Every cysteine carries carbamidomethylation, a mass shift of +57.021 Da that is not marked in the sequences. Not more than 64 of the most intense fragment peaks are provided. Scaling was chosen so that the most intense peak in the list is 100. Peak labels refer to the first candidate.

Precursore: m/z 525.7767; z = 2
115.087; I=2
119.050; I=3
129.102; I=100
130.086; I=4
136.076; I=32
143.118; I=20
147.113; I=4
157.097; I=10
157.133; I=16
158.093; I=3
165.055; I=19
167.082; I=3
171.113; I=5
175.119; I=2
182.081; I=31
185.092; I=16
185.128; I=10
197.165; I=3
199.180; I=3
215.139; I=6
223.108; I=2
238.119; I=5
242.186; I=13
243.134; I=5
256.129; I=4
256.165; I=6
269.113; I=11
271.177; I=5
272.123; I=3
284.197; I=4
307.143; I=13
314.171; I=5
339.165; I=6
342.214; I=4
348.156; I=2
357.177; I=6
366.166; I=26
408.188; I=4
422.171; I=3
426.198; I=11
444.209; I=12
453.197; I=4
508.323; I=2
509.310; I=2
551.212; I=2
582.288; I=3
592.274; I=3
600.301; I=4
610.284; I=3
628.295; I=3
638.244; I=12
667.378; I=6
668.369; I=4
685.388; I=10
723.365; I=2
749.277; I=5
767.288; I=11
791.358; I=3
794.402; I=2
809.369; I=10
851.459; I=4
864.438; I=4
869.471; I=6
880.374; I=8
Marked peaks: 182.081 y1 +Y | 269.113 y2 +S | 366.166 y3 +P | 453.197 y4 +S | 809.369 y8 | 242.186 b2 +LK | 685.388 b7 | 869.471 b9 +PS | 348.156 y3-H2O | 791.358 y8-H2O | 667.378 b7-H2O | 851.459 b9-H2O | 238.119 int(PSA-H2O) | 256.129 int(PSA) | 272.123 int(SPS) | 357.177 int(PSAT) | 444.209 int(PSATS) | 136.076 Y immonium
Candidate: LKPSATSPSY
Match confidence: almost certain
Explained intensity: 33% | Bond coverage: 5 of 9 | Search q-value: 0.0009 | Measured neutral mass: 1049.539 Da | Order taken from the database: L1-K2, P3-T6

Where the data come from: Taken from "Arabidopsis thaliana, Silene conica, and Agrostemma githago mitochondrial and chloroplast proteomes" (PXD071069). Percoll-gradient chloroplasts from rosette leaves; lysis with PreOmics iST buffer, S-trap trypsin digestion; nanoLC (EASY-nLC 1200, Aurora 25 cm C18, 160 min gradient) on Q Exactive HF, positive ESI, data-dependent top-12 MS/MS; label-free quantification. The sample: organism: Arabidopsis thaliana; strain: Col-0; material: purified chloroplasts from rosette leaves; time: about 9 weeks after sowing; medium: potting mix, short day (10 h light); extract: PreOmics iST lysis, S-trap tryptic digest. The digesting enzyme was trypsin. Spectra were recorded on Q Exactive HF using HCD fragmentation.